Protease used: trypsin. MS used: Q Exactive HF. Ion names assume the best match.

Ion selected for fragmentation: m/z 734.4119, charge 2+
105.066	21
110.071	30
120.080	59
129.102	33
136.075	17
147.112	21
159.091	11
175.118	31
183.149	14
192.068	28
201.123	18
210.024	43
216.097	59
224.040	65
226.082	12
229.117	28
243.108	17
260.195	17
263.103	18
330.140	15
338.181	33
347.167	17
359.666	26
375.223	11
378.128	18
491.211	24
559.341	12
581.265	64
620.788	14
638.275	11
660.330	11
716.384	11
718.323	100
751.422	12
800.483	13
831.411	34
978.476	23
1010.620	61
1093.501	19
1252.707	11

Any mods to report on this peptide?
No modifications to list.

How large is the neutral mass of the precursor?
1466.809 Da, i.e. (m/z − 1.00728) × 2.

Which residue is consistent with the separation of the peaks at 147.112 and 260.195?
The difference is 113.083, which corresponds to leucine or isoleucine (L/I), residue mass 113.084.

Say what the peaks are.
147.112 -> y1; 260.195 -> y2; 375.223 -> y3; 559.341 -> y5; 800.483 -> y7; 1010.620 -> y9; 216.097 -> b2; 330.140 -> b3; 129.102 -> y1-H2O

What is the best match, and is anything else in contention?
SQNQPLLQAIDLK (99%)
Likely co-fragmented peptide: LDFDFIHGGEYR [z=2] - 175.118 -> y1; 229.117 -> b2; 338.181 -> y2; 491.211 -> b4; 581.265 -> y5; 638.275 -> b5; 718.323 -> y6; 831.411 -> y7; 978.476 -> y8; 1093.501 -> y9